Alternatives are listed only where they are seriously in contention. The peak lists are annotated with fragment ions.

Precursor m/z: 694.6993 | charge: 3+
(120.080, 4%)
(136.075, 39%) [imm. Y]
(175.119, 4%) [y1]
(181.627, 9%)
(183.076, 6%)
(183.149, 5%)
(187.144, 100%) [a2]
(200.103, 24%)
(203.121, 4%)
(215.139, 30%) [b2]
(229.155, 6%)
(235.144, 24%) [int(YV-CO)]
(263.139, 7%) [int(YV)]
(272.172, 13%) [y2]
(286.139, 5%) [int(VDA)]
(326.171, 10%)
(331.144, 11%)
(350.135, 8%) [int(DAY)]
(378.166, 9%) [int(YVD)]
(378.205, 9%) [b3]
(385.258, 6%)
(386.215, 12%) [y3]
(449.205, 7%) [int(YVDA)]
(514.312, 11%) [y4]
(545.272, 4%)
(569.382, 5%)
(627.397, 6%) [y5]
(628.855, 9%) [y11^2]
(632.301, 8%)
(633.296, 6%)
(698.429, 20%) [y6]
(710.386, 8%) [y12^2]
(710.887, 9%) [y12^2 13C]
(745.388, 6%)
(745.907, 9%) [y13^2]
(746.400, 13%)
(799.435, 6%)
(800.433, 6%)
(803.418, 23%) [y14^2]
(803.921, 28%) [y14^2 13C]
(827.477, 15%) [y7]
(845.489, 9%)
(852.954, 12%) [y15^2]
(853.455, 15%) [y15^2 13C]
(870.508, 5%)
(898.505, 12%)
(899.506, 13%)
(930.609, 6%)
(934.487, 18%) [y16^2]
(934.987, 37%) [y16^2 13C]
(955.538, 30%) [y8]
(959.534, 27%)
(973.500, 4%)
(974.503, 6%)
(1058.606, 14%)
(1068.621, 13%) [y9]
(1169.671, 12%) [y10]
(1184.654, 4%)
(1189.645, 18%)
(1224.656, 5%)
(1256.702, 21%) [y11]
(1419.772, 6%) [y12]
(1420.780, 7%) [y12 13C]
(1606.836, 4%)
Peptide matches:
1) TIYVDAYSTIQEAIKNPR, probability 99%
Modifications: none; Theoretical neutral mass: 2081.0793 Da; Mass error: -1.6 ppm; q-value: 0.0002; Precursor neutral mass: 2081.076 Da

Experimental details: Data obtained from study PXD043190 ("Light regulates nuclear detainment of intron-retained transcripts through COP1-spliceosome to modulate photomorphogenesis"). Species sampled: Arabidopsis thaliana. Experimental condition: genotype: DCS3 overexpression (HA tag); treatment: immunoprecipitation bait DCS3 (HA tag). Enzymatic digestion was performed using trypsin. Fragmentation by HCD; spectra measured on Orbitrap Fusion.